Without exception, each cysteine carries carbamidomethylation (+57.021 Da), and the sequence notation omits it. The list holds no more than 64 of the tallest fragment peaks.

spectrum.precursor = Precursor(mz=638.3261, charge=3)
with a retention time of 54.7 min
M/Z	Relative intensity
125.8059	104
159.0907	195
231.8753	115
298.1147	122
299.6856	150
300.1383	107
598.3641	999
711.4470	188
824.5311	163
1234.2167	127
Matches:
1) [Acetyl]-SWQNQGM[Oxidation]QALIPVINR (0.60)
2) something else (0.40)
Marked peaks: 159.0907 -> Imm-W; 298.1147 -> b2-H2O; 299.6856 -> y5 2+; 598.3641 -> y5; 711.4470 -> y6; 824.5311 -> y7

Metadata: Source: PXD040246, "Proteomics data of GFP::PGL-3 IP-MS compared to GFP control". Origin (species): Caenorhabditis elegans. Recorded for this sample: material: embryos; treatment: heat stress (26 °C); extract: GFP-Trap immunoprecipitation. The proteins had been digested by trypsin. The instrument in this experiment was Orbitrap Exploris 480; ions were fragmented by HCD.